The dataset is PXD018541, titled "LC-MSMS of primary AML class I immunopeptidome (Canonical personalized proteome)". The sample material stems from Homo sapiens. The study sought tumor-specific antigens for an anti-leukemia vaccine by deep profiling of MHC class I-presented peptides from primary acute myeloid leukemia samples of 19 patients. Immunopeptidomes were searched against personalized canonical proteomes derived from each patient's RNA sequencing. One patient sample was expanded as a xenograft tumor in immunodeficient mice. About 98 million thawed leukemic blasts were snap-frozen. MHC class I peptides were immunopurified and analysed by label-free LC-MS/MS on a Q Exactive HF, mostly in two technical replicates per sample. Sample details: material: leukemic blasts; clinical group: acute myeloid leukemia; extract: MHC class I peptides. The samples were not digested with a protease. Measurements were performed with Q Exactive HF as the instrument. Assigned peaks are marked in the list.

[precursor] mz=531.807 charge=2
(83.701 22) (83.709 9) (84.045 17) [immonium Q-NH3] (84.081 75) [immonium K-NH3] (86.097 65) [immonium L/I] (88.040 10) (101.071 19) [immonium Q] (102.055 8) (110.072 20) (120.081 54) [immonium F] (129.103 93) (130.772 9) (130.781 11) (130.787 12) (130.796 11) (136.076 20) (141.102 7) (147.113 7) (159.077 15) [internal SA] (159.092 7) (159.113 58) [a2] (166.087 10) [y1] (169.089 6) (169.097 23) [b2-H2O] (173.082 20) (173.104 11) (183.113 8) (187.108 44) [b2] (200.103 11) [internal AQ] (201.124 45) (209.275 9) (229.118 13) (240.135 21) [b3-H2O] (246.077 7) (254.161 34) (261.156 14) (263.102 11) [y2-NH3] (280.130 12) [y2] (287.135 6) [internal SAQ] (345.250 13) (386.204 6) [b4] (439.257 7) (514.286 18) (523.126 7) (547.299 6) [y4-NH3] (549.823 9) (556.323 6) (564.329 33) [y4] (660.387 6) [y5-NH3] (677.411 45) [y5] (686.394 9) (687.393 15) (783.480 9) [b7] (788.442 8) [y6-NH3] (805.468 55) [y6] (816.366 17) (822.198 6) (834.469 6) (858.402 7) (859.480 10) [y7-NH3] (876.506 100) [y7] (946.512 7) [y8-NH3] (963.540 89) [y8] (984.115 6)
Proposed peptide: VSAQIRKNF
Probability correct: 0.99
Mods: none
Explained intensity: 60%
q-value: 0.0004
Protein match: Calcium/calmodulin-dependent protein kinase type 1D (CAMK1D, Q8IU85)
Position in protein: 293-301
Protein's organism: Homo sapiens